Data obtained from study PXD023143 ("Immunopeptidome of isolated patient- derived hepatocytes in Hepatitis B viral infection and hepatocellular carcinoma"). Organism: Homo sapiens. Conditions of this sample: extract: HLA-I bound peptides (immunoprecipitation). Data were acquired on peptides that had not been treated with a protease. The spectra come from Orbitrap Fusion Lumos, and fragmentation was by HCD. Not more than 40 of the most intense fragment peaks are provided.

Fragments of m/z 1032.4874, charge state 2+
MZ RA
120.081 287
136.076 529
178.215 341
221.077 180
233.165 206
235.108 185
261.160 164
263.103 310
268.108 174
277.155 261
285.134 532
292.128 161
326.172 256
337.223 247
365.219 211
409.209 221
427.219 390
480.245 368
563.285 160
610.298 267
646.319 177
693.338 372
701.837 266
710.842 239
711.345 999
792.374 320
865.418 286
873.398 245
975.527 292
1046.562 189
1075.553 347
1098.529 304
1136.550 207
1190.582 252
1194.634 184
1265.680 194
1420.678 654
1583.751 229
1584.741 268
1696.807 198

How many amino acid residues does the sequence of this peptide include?
It contains 18 residues.

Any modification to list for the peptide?
Modifications to report: none.

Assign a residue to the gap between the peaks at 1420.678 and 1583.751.
The gap is 163.073, which matches tyrosine (Y), residue mass 163.063.

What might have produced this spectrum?
FHPEVTPGPIDTEYLFDS, probability 0.99

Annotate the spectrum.
imm F (120.08) | imm Y (136.08) | y2 (221.08) | int. LF-28 (233.17) | int. FD-28 (235.11) | int. LF (261.16) | int. FD (263.10) | int. YL (277.16) | b2 (285.13) | int. PEV (326.17) | int. PGPI (365.22) | int. PEVT (427.22) | int. PGPID (480.25) | b5 (610.30) | b12^2 (646.32) | b6-18 (693.34) | b13-18^2 (701.84) | b13^2 (710.84) | b6 (711.35) | b14^2 (792.37) | b8 (865.42) | b10 (1075.55) | b11 (1190.58) | b13 (1420.68) | b14 (1583.75) | b15 (1696.81)

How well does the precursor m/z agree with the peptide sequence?
The calculated value is m/z 1032.4835, and the resulting error is +3.8 ppm.

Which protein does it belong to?
Carbamoyl-phosphate synthase [ammonia], mitochondrial (CPS1, P31327), residues 376 to 393.